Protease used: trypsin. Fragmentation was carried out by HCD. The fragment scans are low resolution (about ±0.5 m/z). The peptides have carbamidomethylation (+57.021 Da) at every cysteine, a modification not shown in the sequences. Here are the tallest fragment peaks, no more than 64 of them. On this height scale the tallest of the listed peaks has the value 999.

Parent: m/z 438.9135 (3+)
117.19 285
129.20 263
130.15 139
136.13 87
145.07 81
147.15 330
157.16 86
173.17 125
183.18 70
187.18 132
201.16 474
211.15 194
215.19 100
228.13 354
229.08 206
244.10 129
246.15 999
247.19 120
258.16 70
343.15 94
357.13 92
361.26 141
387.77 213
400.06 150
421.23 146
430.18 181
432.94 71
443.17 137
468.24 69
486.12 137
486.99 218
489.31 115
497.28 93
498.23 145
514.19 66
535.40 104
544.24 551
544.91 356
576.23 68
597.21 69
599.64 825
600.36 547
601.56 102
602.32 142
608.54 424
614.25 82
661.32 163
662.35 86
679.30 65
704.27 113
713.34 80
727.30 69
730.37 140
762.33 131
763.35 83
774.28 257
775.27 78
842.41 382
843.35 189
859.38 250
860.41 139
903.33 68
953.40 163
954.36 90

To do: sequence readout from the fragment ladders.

The precursor at m/z 438.9135, charge 3+, has a neutral mass of 1313.719 Da.

y series from the C-terminal end, starting value H2O + H+ (19.018):
y1 147.15: +128.13 = K/Q
y2 246.15: +99.00 = V
y3 361.26: +115.11 = D
y4 489.31: +128.05 = K/Q
y5 602.32: +113.01 = L/I
y6 730.37: +128.05 = K/Q
y7 859.38: +129.01 = E
How far from the last y ion to MH+? 455.35 = a gap (residues unknown)

b fragments, read from the N-terminus, starting with one proton (1.007):
b2 228.13: +227.12 = tentatively A + R, or K/Q + V, or L/I + N, order unknown
b3 343.15: +115.02 = D
b 713.34: +370.19 = a gap (residues unknown)

Given the precursor mass, the b ion at 343.15 and the y ion at 859.38 break bonds that are 113.20 apart: L/I

From these steps alone: {227.12}DLE(K/Q)L(K/Q)DV(K/Q). Leu and Ile weigh the same, so both are written L.

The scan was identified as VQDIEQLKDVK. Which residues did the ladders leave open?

- VQ: calculated 227.127, observed 227.12
Its calculated mass is 1313.719 Da, and the precursor gives 1313.719.

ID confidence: confident
Annotated peaks: 147.15 y1; 246.15 y2; 361.26 y3; 489.31 y4; 602.32 y5; 730.37 y6; 859.38 y7; 430.18 y7^2; 486.99 y8^2; 544.24 y9^2; 608.54 y10^2; 228.13 b2; 343.15 b3; 713.34 b6; 211.15 b2-17; 535.40 b9^2 or y9-18^2; 432.94 precursor-18^3; 860.41 y7 isotope